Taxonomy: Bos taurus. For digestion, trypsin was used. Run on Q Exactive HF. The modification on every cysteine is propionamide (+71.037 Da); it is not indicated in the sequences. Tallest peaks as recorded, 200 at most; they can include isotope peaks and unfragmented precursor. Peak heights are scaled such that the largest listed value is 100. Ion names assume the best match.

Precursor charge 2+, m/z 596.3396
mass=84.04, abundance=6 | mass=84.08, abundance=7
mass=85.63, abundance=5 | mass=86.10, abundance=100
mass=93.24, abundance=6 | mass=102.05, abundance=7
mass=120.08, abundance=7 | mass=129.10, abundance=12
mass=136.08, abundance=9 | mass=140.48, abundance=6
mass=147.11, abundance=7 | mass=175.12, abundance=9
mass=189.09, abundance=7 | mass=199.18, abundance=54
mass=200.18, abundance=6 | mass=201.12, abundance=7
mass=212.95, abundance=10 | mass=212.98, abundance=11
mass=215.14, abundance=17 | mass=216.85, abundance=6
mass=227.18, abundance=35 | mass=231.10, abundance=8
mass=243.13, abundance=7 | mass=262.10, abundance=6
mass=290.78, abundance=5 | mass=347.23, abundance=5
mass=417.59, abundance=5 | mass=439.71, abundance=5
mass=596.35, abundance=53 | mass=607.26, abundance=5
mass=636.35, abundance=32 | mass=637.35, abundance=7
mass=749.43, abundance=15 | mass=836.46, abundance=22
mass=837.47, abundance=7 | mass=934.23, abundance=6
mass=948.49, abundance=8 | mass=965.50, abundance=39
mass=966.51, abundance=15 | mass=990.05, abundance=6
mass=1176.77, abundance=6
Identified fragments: 86.10: imm L/I, 199.18: a2, 965.50: y8, 227.18: b2, 636.35: y5, 836.46: y7, 215.14: internal LE-CO, 966.51: y8 isotope, 749.43: y6, 175.12: y1, 136.08: imm Y, 201.12: internal SL, 637.35: y5 isotope, 837.47: y7 isotope, 243.13: internal LE, 102.05: imm E, 84.04: imm E-H2O, 200.18: a2 isotope
Candidates:
  LLESLGQLYR [secure, 99%]
Elemental formula: C54H90N14O16 | Theoretical neutral mass: 1190.6659 Da | Intensity explained: 66% | Bonds covered: 5 of 9 | Protein match: SH3 domain and tetratricopeptide repeats 2 (SH3TC2, A0A3Q1NCD6) | Residues: 1098-1107 | Species: Bos taurus | Observed mass: 1190.665 Da